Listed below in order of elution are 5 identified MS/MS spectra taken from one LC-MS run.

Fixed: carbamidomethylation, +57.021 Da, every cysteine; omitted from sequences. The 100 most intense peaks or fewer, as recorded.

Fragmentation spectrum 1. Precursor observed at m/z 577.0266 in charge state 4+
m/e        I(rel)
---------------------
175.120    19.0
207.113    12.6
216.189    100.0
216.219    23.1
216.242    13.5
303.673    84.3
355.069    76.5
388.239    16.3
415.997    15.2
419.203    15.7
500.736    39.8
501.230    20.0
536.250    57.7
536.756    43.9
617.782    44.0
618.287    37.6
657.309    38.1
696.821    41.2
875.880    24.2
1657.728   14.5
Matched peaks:
y(1) +R: 175.12
y(3) +GR: 388.24
y(7) 2+: 419.20
y(8) 2+ +Y: 500.74
y(9) 2+ +A: 536.25
y(10) 2+ +Y: 617.78
y(12) 2+ +GT: 696.82
y(15) 2+ +NED: 875.88
y(6)-NH3: 657.31
y(9) 2+ isotope: 536.76
y(10) 2+ isotope: 618.29
First choice: EAILKNEDGTYAYYGNDGRR
Posterior probability: 0.90

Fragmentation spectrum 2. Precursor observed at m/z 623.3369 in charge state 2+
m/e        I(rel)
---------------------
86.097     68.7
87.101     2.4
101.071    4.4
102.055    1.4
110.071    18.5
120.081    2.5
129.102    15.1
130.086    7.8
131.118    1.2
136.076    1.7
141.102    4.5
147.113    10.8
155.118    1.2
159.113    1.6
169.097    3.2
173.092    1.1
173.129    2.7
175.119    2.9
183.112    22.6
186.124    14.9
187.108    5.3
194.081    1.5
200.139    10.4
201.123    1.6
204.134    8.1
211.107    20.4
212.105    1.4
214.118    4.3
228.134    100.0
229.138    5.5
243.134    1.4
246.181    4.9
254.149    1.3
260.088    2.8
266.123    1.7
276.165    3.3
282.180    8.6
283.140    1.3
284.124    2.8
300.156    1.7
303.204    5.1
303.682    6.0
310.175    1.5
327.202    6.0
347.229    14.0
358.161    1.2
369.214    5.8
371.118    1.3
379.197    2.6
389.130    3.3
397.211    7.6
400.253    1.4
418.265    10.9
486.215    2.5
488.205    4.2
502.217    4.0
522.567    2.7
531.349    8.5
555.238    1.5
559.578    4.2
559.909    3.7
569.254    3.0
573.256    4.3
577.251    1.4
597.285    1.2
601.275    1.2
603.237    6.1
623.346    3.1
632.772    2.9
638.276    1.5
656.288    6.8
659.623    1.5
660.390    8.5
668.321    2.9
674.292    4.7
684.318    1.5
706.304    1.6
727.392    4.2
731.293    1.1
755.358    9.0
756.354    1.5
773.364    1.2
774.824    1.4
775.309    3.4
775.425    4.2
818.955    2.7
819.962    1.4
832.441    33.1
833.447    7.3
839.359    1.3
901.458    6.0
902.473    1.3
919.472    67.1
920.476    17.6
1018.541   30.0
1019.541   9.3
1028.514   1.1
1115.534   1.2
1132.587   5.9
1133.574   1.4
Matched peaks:
y(1) +K: 147.11
y(2) +V: 246.18
y(3) +T: 347.23
y(4) +A: 418.27
y(5) +L: 531.35
y(6) +E: 660.39
y(7) +D: 775.43
y(8) +G: 832.44
y(9) +S: 919.47
y(10) +V: 1018.54
y(11) +N: 1132.59
b(2) +LN: 228.13
b(3) +V: 327.20
y(1)-H2O: 129.10
y(1)-NH3: 130.09
y(4)-H2O: 400.25
y(9)-H2O: 901.46
b(2)-NH3: 211.11
b(3)-NH3: 310.18
b(4)-NH3: 397.21
b(6)-NH3: 569.25
a(2): 200.14
int(VS-CO): 159.11
int(VS-H2O): 169.10
int(AT): 173.09
int(TV-CO): 173.13
int(TV-H2O): 183.11
int(NV-CO): 186.12
int(VS): 187.11
int(TV): 201.12
int(NV): 214.12
int(EL): 243.13
int(SGD): 260.09
int(DEL): 358.16
int(SGDE): 389.13
Imm-L/I: 86.10
Imm-E: 102.06
Imm-L/I isotope: 87.10
b(2) isotope: 229.14
y(8) isotope: 833.45
y(9) isotope: 920.48
y(10) isotope: 1019.54
First choice: LNVSGDELATVK
Posterior probability: 0.99

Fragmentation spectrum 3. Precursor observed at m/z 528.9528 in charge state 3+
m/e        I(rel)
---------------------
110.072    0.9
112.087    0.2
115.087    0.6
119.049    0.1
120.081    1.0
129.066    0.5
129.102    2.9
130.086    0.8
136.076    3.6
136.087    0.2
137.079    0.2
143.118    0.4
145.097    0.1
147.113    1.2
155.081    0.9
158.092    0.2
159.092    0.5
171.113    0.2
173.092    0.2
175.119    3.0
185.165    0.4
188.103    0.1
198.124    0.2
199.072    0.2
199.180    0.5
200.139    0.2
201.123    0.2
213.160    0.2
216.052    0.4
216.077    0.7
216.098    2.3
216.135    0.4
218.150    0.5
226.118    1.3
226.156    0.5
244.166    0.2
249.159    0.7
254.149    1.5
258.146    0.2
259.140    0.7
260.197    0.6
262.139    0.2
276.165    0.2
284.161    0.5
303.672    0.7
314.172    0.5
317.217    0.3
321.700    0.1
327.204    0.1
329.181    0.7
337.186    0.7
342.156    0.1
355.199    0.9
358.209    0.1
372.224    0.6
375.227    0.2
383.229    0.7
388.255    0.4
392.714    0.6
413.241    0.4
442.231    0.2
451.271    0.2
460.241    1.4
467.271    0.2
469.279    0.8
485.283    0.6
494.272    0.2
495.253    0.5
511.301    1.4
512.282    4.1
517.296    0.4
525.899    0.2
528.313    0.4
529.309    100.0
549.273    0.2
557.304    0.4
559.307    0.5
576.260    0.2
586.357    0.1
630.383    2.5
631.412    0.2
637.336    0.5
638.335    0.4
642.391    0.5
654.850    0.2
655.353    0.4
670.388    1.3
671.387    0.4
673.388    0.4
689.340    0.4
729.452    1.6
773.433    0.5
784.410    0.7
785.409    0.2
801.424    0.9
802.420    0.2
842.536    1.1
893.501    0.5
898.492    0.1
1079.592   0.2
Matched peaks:
y(1) +K: 147.11
y(2) +D: 262.14
y(4) +PT: 460.24
y(5) +V: 559.31
y(7) +PQ: 784.41
y(7) 2+: 392.71
b(2) +TA: 173.09
b(5) +DRL: 557.30
b(6) +L: 670.39
b(7) +M: 801.42
b(8) +P: 898.49
y(1)-H2O: 129.10
y(1)-NH3: 130.09
y(4)-H2O: 442.23
b(2)-H2O: 155.08
a(2): 145.10
a(5): 529.31
a(6): 642.39
a(7): 773.43
Imm-R-NH3: 112.09
b(6) isotope: 671.39
y(7) isotope: 785.41
First choice: TADRLLMPQVPTDK
Posterior probability: 0.99
Probable second peptide in the scan: GHFYALPQSPQITK, charge 3, m/z 529.62; its peaks: b(3) 342.16, b(5) 576.26, y(5) 586.36, y(6) 673.39, b(6) 689.34

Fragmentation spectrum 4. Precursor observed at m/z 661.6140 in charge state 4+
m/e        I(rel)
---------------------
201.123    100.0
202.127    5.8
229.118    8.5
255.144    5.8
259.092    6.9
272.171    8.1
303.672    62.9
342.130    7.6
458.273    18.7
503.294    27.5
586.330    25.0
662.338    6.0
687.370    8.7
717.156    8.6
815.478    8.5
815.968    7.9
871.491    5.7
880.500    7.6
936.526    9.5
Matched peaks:
y(2) +PR: 272.17
y(4) +SV: 458.27
y(6) +GA: 586.33
y(7) +T: 687.37
y(9) +LA: 871.49
y(15) 2+: 815.48
y(17) 2+ +LE: 936.53
b(2) +DI: 229.12
y(2)-NH3: 255.14
a(2): 201.12
int(EE): 259.09
a(2) isotope: 202.13
First choice: DITAEELLEKFDRVILATGASVPR
Posterior probability: 0.90

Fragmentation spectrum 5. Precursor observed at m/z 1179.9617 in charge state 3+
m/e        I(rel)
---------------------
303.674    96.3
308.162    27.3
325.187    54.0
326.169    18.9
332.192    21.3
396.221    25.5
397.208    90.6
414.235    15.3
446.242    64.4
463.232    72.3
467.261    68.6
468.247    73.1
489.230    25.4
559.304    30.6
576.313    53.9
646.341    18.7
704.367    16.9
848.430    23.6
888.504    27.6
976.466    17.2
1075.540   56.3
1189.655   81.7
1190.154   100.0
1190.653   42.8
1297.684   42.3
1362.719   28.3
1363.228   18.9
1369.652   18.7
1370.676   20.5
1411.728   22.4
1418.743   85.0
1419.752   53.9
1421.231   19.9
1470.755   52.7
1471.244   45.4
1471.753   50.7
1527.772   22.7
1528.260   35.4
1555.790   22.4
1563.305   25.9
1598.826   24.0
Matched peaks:
y(3) +QGK: 332.19
y(4) +M: 463.23
y(5) +I: 576.31
y(6) +Q: 704.37
y(8) +AL: 888.50
y(22) 2+: 1189.66
y(25) 2+ +MSQ: 1362.72
y(27) 2+ +TD: 1470.76
b(4): 414.24
b(13): 1370.68
b(15) +GQ: 1555.79
y(26)-NH3 2+: 1411.73
b(3)-H2O: 325.19
b(3)-NH3: 326.17
b(4)-H2O: 396.22
b(4)-NH3: 397.21
b(5)-H2O: 467.26
b(5)-NH3: 468.25
a(15): 1527.77
y(22) 2+ isotope: 1190.15
y(22) 2+ 2nd isotope: 1190.65
y(25) 2+ isotope: 1363.23
y(27) 2+ isotope: 1471.24
y(27) 2+ 2nd isotope: 1471.75
First choice: QTIAAITDMSQPLGQAIGNRLEVLEALQIMQGK
Posterior probability: 0.90

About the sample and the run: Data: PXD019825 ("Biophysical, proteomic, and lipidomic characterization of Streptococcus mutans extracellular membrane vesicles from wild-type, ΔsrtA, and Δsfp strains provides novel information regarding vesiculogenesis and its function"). Origin (species): Streptococcus mutans serotype C. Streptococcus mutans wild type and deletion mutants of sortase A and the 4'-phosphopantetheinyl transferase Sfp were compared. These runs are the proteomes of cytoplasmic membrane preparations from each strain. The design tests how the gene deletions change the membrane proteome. Conditions of this sample: material: cytoplasmic membrane; medium: Terleckyj defined medium; genotype: wild type. The proteins were cleaved with trypsin. The instrument in this experiment was Q Exactive HF.